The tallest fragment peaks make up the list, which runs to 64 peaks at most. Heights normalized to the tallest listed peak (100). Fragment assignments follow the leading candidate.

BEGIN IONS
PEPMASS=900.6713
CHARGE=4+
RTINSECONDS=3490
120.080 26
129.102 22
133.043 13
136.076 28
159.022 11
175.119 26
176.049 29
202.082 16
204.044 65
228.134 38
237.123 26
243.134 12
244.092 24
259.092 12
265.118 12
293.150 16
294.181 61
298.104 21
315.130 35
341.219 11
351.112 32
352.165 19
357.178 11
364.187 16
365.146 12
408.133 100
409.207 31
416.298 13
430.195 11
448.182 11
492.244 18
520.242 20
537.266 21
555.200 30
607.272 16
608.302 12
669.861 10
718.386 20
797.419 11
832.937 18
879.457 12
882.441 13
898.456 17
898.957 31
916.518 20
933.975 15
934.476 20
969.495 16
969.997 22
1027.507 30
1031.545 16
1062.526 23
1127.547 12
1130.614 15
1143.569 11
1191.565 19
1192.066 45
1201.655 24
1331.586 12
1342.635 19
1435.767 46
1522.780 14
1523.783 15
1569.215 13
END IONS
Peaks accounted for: [(120.080, "imm(F)"), (133.043, "imm(C(cam))"), (136.076, "imm(Y)"), (175.119, "y_1"), (176.049, "a_1"), (202.082, "internal SN"), (204.044, "b_1"), (237.123, "internal TY-CO"), (243.134, "internal EL"), (259.092, "internal EE"), (265.118, "internal TY"), (351.112, "b_2"), (352.165, "internal FGF"), (364.187, "internal VTY"), (365.146, "internal YSN"), (408.133, "b_3"), (416.298, "y_3"), (430.195, "internal SNVE"), (555.200, "b_4"), (669.861, "y_12^2"), (718.386, "y_13^2"), (797.419, "y_15^2"), (832.937, "y_16^2"), (898.456, "y_17^2"), (898.957, "y_17^2+i"), (916.518, "y_8"), (933.975, "y_18^2"), (934.476, "y_18^2+i"), (969.495, "y_19^2"), (969.997, "y_19^2+i"), (1031.545, "y_9"), (1062.526, "y_21^2"), (1130.614, "y_10"), (1191.565, "y_23^2"), (1192.066, "y_23^2+i"), (1201.655, "y_11"), (1435.767, "y_13"), (1522.780, "y_14"), (1523.783, "y_14+i")]
Rank 1: [+43.0058]-C[+57.0215]FGFVTYSNVEEADAAMAASPHAVDGNTVELKR (0.99)
PTMs: carbamylation on the N-terminus and carbamidomethylation on C1
Molecular formula: C154H235N43O53S2
Calculated monoisotopic mass: 3598.6457 Da
Mass error: +2.9 ppm
Cleavages seen: 20 of 32
Species: Homo sapiens
Order not shown by the fragments: V5-V10, A13-D14, G26-E30, L31-K32

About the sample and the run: The specimen is from Homo sapiens. Recorded for this sample: clinical group: histologically normal; time: fetal; material: testis; extract: basic reversed-phase peptide fractionation; method: basic reversed-phase fractionation, LTQ Orbitrap Elite; fraction: 06. The peptides come from proteins digested with trypsin. The experiment used HCD for fragmentation.